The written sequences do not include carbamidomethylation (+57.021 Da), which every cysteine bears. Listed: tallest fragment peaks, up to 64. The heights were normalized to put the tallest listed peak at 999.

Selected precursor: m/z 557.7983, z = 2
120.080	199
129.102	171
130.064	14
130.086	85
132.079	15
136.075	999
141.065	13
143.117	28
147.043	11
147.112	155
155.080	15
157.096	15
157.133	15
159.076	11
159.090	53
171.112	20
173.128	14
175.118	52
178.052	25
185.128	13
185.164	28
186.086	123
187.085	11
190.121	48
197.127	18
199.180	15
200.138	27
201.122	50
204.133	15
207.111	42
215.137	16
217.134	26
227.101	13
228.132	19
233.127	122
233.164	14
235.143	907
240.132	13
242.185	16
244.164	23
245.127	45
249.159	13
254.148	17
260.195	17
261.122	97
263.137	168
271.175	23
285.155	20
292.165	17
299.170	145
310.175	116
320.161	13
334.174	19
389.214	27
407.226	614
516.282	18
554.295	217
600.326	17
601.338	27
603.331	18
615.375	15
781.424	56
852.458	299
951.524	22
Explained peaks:
147.11	y1
310.18	y2
407.23	y3
554.30	y4
781.42	y6
852.46	y7
951.52	y8
263.14	b2
334.17	b3
129.10	y1-H2O
130.09	y1-NH3
292.17	y2-H2O
389.21	y3-H2O
245.13	b2-H2O
235.14	a2
143.12	internal-VA-CO
171.11	internal-VA
186.09	internal-AN
200.14	internal-NI-CO
228.13	internal-NI
233.13	internal-PY-CO
261.12	internal-PY
285.16	internal-VAN
299.17	internal-ANI
120.08	immonium F
136.08	immonium Y
Plausible peptides:
#1 YVANIFPYK (good)
#2 YVANLFPYK (speculative)
These differ only by I and L, which have the same mass.
Modifications: none
Chemical formula: C56H79N11O13
Mass error: -3.4 ppm
Share of listed intensity explained: 86%
Bond coverage: 7 of 8
Measured neutral mass: 1113.582 Da
Order not shown by the fragments: N4-I5

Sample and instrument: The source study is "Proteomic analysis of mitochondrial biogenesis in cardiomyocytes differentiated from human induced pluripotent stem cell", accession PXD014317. The study covers Homo sapiens and Mus musculus. Sample details: material: iPSC-derived cardiomyocytes; time: day 40 of differentiation; extract: mitochondria-enriched protein extract. Cleavage enzyme: trypsin. Mass spectrometer: Q Exactive.